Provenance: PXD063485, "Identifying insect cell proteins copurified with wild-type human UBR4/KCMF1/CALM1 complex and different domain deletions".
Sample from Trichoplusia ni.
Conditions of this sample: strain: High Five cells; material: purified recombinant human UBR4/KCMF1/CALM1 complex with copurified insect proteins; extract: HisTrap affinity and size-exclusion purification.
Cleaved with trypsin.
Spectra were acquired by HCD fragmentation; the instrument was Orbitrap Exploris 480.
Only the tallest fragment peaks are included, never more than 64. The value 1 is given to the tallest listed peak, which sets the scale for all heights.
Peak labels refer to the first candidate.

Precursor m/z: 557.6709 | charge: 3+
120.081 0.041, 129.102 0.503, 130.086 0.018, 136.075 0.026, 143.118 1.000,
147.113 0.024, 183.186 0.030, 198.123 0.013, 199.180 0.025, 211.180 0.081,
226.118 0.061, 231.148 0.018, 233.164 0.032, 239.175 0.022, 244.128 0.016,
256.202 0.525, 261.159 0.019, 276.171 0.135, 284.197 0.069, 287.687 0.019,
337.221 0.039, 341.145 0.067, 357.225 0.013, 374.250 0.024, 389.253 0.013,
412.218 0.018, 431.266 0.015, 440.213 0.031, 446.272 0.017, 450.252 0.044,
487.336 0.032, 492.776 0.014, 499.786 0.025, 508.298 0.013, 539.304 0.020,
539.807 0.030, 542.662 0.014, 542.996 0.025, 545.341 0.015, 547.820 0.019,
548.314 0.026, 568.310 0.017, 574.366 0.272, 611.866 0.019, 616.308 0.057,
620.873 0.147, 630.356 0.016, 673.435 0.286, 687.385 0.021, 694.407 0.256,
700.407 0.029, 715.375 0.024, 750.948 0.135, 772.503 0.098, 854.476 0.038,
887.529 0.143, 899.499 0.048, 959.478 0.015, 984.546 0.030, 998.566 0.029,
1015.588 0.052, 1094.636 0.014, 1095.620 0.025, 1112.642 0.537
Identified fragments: 147.113 y1 +K, 374.250 y3 +RA, 487.336 y4 +I, 574.366 y5 +S, 287.687 y5++, 673.435 y6 +V, 337.221 y6++, 772.503 y7 +V, 887.529 y8 +D, 1015.588 y9 +Q, 508.298 y9++, 1112.642 y10 +P, 620.873 y11++ +K, 694.407 y12++ +F, 750.948 y13++ +I, 284.197 b2 +(cam)-LI, 431.266 b3 +F, 899.499 b7, 450.252 b7++, 998.566 b8 +V, 499.786 b8++, 129.102 y1-H2O, 130.086 y1-NH3, 357.225 y3-NH3, 1094.636 y10-H2O, 1095.620 y10-NH3, 547.820 y10-H2O++, 548.314 y10-NH3++, 611.866 y11-H2O++, 143.118 a1, 256.202 a2, 198.123 int. PQ-CO, 226.118 int. PQ, 233.164 int. IF-CO, 261.159 int. IF, 276.171 int. FK, 341.145 int. PQD, 389.253 int. IFK, 440.213 int. PQDV, 120.081 F immonium
Sequence: (cam)-LIFKPQDVVSIRAK
Confidence: highly likely, 90%
Not ruled out: none
Mods: carbamidomethylation on the N-terminus; Theoretical neutral mass: 1669.9879 Da; Precursor mass error: +1.8 ppm; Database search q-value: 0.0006; Neutral mass: 1669.991 Da; Order taken from the database: R12-A13